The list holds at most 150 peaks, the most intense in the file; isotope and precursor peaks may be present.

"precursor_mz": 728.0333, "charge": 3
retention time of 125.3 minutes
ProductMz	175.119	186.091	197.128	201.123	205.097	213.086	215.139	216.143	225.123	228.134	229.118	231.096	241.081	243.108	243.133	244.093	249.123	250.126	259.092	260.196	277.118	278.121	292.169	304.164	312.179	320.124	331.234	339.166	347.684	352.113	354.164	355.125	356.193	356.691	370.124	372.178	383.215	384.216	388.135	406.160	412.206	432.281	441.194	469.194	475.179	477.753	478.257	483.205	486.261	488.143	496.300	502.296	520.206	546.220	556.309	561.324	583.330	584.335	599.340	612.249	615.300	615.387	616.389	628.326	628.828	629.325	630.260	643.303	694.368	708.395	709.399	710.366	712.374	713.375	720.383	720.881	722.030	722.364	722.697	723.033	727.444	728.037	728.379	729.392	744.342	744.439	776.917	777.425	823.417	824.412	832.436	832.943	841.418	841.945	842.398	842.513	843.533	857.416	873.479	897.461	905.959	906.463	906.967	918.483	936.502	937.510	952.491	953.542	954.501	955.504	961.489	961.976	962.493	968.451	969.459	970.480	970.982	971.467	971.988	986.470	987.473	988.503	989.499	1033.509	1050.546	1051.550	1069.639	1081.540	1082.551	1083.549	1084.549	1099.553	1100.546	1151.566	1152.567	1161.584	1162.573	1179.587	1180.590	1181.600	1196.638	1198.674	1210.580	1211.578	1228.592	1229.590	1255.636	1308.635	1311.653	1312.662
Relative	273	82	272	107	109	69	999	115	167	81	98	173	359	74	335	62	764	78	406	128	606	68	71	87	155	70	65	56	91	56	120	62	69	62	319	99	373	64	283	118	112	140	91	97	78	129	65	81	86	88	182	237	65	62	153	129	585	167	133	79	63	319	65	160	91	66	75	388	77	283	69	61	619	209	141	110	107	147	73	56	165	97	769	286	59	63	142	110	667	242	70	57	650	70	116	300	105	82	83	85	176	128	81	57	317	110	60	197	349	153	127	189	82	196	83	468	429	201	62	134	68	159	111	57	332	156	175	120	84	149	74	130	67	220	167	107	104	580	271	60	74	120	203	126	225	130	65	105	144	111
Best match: EIEEELKDLELEESIAHR (99%)
Modifications: none; Intensity explained: 47%; Protein match: C4-type zinc ribbon domain-containing protein (aq_1223, O67273); Protein positions: 139-156
Matched peaks: y(1) (175.119), y(2) (312.179), y(3) (383.215), y(4) (496.300), y(5) (583.330), y(5)(2+) (292.169), y(6) (712.374), y(7) (841.418), y(8) (954.501), y(8)(2+) (477.753), y(9) (1083.549), y(10) (1196.638), y(11) (1311.653), y(12)(2+) (720.383), y(13)(2+) (776.917), y(15)(2+) (905.959), y(16)(2+) (970.480), b(2) (243.133), b(3) (372.178), b(5) (630.260), b(8) (986.470), b(9) (1099.553), b(10) (1228.592), y(6)-H2O (694.368), y(6)-H2O(2+) (347.684), y(7)-H2O(2+) (412.206), y(10)-NH3 (1179.587), y(14)-H2O(2+) (832.436), y(16)-H2O(2+) (961.489), y(16)-NH3(2+) (961.976), b(2)-H2O (225.123), b(3)-H2O (354.164), b(4)-H2O (483.205), b(5)-H2O (612.249), b(8)-H2O (968.451), b(9)-H2O (1081.540), b(10)-H2O (1210.580), a(2) (215.139), p-H2O(3+) (722.030), p(3+) (728.037), SI internal (201.123), DL internal (229.118), a(2) iso1 (216.143), y(3) iso1 (384.216), y(8)(2+) iso1 (478.257), y(5) iso1 (584.335), y(6) iso1 (713.375), y(12)(2+) iso1 (720.881), p-H2O(3+) iso1 (722.364), p-H2O(3+) iso2 (722.697), p-H2O(3+) iso3 (723.033), y(13)(2+) iso1 (777.425), y(14)-H2O(2+) iso1 (832.943), y(15)(2+) iso1 (906.463), y(15)(2+) iso2 (906.967), y(8) iso1 (955.504), b(8)-H2O iso1 (969.459), y(16)(2+) iso1 (970.982), b(8) iso1 (987.473), b(9)-H2O iso1 (1082.551), y(9) iso1 (1084.549), y(10)-NH3 iso1 (1180.590), y(10)-NH3 iso2 (1181.600), b(10)-H2O iso1 (1211.578), b(10) iso1 (1229.590), y(11) iso1 (1312.662)
Further peaks fit a co-eluting peptide: EEEVQNILNQIK, charge 2, m/z 728.89; its peaks: b(2) (259.092), y(2) (260.196), b(3) (388.135), y(4) (502.296), y(7) (842.513), y(9) (1069.639), y(10) (1198.674)

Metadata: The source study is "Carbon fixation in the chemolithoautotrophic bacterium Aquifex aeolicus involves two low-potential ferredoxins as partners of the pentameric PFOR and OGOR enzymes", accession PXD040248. Species sampled: Aquifex aeolicus. Experimental condition: strain: VF5; material: cells; medium: SME mineral medium with thiosulfate under H2/CO2; time: late exponential phase; extract: total protein extract (5% SDS), S-Trap digestion. enzyme=trypsin. How were the spectra acquired? On Q Exactive, using HCD.